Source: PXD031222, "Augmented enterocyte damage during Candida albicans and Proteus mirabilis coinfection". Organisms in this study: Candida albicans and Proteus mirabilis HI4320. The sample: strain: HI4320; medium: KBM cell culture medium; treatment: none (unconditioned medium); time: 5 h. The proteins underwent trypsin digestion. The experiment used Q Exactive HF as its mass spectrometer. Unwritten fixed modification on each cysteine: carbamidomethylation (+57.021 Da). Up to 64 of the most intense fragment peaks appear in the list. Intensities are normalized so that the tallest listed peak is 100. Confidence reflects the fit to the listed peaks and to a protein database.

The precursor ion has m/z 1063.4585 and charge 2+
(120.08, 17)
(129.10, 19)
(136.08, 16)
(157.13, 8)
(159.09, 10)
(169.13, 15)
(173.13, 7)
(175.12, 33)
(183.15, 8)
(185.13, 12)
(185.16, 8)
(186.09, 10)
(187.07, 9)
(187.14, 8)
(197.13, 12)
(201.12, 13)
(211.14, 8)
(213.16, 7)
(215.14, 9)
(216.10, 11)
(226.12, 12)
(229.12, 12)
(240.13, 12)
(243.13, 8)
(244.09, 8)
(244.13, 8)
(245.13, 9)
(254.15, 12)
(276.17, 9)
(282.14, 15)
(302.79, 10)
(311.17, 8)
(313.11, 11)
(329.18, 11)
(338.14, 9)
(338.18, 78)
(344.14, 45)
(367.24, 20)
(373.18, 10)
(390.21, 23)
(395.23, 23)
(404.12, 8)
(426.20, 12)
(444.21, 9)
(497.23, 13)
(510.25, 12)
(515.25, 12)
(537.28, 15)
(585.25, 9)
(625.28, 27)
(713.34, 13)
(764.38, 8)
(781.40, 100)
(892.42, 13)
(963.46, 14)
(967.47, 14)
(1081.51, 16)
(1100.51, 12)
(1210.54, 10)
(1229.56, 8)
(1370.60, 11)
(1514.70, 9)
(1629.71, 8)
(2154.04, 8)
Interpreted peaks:
- 781.40: y6
- 344.14: internal LDD
- 175.12: y1
- 625.28: b6
- 390.21: y3
- 395.23: b4
- 367.24: a4
- 120.08: imm. F
- 1081.51: y8
- 282.14: b3
- 537.28: y4
- 967.47: y7
- 510.25: b5
- 254.15: a3
- 1370.60: y10
- 1210.54: y9
- 159.09: imm. W
- 373.18: y3-17
- 276.17: y2
- 404.12: internal CEN
- 764.38: y6-17
Rank 1: (pyro)-QAVLDDMCENWPFFNTR, probability 99%
Calculated monoisotopic mass: 2124.9033 Da
Intensity explained: 46%
Cleavages seen: 13 of 16
Protein: Phosphoenolpyruvate carboxylase (ppc, B4F183)
Position in protein: 746-762
Residues the ladder does not order: Q1-V3, P12-F13